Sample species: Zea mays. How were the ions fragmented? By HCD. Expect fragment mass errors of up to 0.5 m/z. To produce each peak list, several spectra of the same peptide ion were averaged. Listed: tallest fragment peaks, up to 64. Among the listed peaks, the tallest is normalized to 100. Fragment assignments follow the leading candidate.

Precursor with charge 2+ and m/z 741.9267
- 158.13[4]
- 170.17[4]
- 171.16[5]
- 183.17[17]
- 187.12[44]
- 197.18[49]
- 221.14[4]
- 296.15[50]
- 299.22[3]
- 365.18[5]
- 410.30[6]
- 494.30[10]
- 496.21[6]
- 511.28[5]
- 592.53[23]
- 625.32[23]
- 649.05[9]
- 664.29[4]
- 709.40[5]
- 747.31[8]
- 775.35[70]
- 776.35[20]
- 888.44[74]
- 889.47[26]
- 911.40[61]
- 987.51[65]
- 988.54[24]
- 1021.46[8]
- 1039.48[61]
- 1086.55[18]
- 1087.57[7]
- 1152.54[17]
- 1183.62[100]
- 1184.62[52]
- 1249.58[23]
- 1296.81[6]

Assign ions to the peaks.
y_8 775.35, y_9 +L 888.44, y_10 +V 987.51, y_10++ 494.30, y_11 +V 1086.55, y_12 +P 1183.62, y_12++ 592.53, y_13 +L 1296.81, y_13++ 649.05, b_2 +SV 187.12, b_5 +LPV 496.21, b_12 1152.54, y_1-NH3 158.13, y_8 iso1 776.35, y_9 iso1 889.47, y_10 iso1 988.54, y_11 iso1 1087.57, y_12 iso1 1184.62

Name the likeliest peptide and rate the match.
SVLPVVLLGC(+57.02)GGVGR - very high, 99%

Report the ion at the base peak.
The annotation at m/z 1183.62 is y_12, which stands for the last 12 residues (PVVLLGCGGVGR), charge 1+.

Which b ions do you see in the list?
b2, b5 and b12.

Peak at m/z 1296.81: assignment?
Ion y_13 is the peak at m/z 1296.81: the last 13 residues (LPVVLLGCGGVGR), charge 1+.